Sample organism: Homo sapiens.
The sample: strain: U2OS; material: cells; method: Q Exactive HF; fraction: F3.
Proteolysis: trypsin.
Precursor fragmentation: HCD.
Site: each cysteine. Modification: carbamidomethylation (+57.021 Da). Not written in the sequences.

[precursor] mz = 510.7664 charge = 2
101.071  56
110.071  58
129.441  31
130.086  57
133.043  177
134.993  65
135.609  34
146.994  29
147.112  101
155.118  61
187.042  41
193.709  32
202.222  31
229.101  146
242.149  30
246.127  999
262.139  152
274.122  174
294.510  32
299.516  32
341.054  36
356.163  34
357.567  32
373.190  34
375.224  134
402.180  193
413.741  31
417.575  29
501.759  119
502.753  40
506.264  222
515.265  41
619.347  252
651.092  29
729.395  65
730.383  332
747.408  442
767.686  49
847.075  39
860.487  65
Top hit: CLQIMLDK - 0.99
Mods: only the fixed ones; Elemental formula: C43H77N11O13S2; Precursor mass error: +3.8 ppm; Share of listed intensity explained: 80%; Cleavages seen: 7 of 7; Precursor neutral mass: 1019.518 Da; Order not shown by the fragments: none
Annotated peaks: 147.112 [y1], 262.139 [y2], 375.224 [y3], 506.264 [y4], 619.347 [y5], 747.408 [y6], 860.487 [y7], 274.122 [b2], 402.180 [b3], 515.265 [b4], 130.086 [y1-NH3], 729.395 [y6-H2O], 730.383 [y6-NH3], 133.043 [a1], 246.127 [a2], 501.759 [p-H2O++], 242.149 [internal LQ], 373.190 [internal QIM], 101.071 [imm. Q]